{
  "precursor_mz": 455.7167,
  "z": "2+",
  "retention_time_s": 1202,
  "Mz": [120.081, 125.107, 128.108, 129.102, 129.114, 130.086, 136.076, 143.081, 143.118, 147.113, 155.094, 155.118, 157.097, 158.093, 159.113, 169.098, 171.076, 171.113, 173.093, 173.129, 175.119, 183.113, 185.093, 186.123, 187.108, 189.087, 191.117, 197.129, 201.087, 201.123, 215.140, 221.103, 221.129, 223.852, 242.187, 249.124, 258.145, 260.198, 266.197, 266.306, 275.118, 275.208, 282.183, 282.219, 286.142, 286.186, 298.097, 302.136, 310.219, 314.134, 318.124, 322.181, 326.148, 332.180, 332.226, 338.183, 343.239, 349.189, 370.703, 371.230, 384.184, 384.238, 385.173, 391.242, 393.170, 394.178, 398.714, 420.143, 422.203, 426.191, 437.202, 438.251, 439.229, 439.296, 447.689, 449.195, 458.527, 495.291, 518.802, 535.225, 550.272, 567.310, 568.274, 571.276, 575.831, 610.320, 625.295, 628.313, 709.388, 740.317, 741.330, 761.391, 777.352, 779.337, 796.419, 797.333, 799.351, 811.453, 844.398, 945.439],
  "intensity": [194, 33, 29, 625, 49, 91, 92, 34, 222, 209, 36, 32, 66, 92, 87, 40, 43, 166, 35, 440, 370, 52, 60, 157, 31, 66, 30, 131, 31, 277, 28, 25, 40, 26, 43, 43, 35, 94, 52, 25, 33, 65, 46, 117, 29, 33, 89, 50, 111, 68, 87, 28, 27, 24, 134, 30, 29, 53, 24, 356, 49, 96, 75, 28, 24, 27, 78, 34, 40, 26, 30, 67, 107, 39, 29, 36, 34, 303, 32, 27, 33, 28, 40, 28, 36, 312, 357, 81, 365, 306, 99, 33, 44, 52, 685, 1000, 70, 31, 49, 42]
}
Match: IGN[Deamidated]GETYR (confidence 99%)
PTMs: deamidation on N3
Theoretical neutral mass: 909.4192 Da
Share of listed intensity explained: 19%
Backbone bonds with an ion: 6 of 7
Organism: Dicentrarchus labrax
Precursor neutral mass: 909.419 Da
Peak assignments: immonium R 129.114, immonium Y 136.076, a2 143.118, y1-NH3 158.093, b2 171.113, y1 175.119, a3 258.145, b3 286.142, y2 338.183, y3-NH3 422.203, y3 439.229, y4 568.274, y5 625.295, y6 740.317, y7-H2O 779.337

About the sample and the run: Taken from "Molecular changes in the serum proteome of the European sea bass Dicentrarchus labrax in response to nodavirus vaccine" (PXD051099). The sample was obtained from Dicentrarchus labrax. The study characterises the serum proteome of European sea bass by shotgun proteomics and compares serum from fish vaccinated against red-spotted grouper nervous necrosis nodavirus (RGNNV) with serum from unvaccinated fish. Recorded for this sample: material: blood serum. The digest was prepared with trypsin. Data were collected on Orbitrap Exploris 480.